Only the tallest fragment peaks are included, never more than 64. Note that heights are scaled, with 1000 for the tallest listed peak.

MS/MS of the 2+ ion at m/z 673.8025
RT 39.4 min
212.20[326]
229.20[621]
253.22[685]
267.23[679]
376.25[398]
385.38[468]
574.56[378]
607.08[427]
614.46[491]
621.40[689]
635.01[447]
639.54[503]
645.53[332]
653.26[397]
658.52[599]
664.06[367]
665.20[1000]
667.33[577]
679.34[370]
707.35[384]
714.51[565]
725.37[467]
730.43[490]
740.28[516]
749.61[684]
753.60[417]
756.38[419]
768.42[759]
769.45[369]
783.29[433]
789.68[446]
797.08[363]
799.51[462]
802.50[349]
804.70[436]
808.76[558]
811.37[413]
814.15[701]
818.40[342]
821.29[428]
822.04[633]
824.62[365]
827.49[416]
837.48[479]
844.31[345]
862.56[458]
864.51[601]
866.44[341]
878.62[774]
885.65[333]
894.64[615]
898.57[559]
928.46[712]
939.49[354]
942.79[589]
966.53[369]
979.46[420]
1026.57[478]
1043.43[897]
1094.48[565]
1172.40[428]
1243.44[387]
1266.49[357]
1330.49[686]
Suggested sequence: C(+57.02)C(+57.02)KEFLQQPH (high, 90%)
Elemental formula: C57H87N17O17S2
Cleavages seen: 6 of 9
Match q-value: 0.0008
Source protein: Low molecular weight phosphotyrosine protein phosphatase (ACP1, A0A6J0STR2)
Location: 149-158
Species: Pogona vitticeps
Order taken from the database: L6-Q7, P9-H10
Peaks accounted for:
  253.22 y2
  385.38 y6++
  665.20 prec-H2O++
  725.37 b5
  769.45 y6
  898.57 y7
  966.53 b7
  1026.57 y8
  1094.48 b8

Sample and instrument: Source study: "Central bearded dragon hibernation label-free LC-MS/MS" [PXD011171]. The sample was obtained from Pogona vitticeps. Proteolytic enzyme: trypsin. The instrument was Orbitrap Fusion Lumos. Fragment m/z values are accurate only to about 0.5.